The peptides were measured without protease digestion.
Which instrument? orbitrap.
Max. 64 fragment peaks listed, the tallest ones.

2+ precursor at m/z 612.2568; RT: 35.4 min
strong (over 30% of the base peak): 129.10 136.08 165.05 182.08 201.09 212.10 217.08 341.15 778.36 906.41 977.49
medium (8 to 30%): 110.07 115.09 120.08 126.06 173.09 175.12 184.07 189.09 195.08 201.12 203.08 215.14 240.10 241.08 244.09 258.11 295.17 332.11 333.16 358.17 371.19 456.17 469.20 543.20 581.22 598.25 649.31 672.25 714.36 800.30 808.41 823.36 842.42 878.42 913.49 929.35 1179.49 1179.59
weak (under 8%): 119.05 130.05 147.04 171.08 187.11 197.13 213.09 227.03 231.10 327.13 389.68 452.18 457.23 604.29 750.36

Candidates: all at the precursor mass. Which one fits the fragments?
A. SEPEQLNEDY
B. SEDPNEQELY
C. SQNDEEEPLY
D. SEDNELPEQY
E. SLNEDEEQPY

SEDPNEQELY, candidate B. Count of matched b and y ions: 2 for A, 8 for B, 3 for C, 5 for D and 2 for E.

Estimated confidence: 99%
Peaks accounted for:
- 136.08: imm(Y)
- 182.08: y1
- 189.09: a2
- 217.08: b2
- 295.17: y2
- 327.13: internal DPN
- 332.11: b3
- 341.15: internal PNE
- 371.19: internal QEL
- 456.17: internal EDPN
- 469.20: internal PNEQ
- 543.20: b5
- 598.25: internal PNEQE
- 672.25: b6
- 800.30: b7
- 929.35: b8